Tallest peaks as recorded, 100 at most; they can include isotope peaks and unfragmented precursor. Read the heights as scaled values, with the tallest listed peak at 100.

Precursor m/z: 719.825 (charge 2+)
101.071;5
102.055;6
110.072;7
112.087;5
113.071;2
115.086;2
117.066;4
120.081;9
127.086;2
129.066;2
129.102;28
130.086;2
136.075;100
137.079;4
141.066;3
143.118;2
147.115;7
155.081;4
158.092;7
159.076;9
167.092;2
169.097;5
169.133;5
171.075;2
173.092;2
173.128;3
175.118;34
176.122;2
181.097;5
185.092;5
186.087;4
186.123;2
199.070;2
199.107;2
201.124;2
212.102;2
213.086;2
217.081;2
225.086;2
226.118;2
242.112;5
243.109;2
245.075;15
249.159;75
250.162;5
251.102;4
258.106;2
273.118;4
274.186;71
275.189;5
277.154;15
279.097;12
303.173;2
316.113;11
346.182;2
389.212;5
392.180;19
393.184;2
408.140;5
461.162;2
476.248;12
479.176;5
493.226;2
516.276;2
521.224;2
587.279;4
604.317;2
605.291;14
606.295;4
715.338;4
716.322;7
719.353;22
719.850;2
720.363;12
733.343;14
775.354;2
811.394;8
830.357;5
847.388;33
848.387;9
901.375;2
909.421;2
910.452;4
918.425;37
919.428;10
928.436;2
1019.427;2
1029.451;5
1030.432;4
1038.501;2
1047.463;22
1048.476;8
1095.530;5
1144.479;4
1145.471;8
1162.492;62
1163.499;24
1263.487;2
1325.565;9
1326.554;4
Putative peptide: LYDEANQESDVR (0.99)
Chemical formula: C59H91N17O25 | Backbone bonds with an ion: 11 of 11 | Organism: Phaeodactylum tricornutum
Marked peaks: 136.075 [immonium Y], 249.159 [a2], 274.186 [y2], 1162.492 [y10], 918.425 [y8], 175.118 [y1], 847.388 [y7], 1163.499 [y10 13C], 1047.463 [y9], 392.180 [b3], 277.154 [b2], 245.075 [DE internal], 733.343 [y6], 605.291 [y5], 476.248 [y4], 279.097 [YD internal], 316.113 [DEA internal], 919.428 [y8 13C], 848.387 [y7 13C], 1325.565 [y11], 1145.471 [y10-NH3], 716.322 [y6-NH3], 158.092 [y1-NH3], 102.055 [immonium E], 408.140 [YDE internal], 1029.451 [y9-H2O], 830.357 [y7-NH3], 250.162 [a2 13C], 275.189 [y2 13C], 389.212 [y3], 101.071 [immonium Q], 479.176 [YDEA internal], 112.087 [immonium R-NH3], 137.079 [immonium Y 13C], 715.338 [y6-H2O], 606.295 [y5 13C], 1144.479 [y10-H2O], 587.279 [y5-H2O], 186.087 [AN internal], 251.102 [YD-CO internal], 1030.432 [y9-NH3], 217.081 [ES internal], 243.109 [NQ internal], 521.224 [b4], 393.184 [b3 13C], 199.070 [ES-H2O internal], 258.106 [QE internal], 176.122 [y1 13C], 493.226 [a4]

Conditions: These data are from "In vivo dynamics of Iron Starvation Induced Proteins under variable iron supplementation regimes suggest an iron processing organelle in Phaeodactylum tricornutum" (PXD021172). Species sampled: Phaeodactylum tricornutum. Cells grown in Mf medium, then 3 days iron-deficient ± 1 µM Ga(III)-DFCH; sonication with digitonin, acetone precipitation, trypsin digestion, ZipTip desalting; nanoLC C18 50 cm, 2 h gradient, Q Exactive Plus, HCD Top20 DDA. The protease here was trypsin. Data acquired on Q Exactive Plus.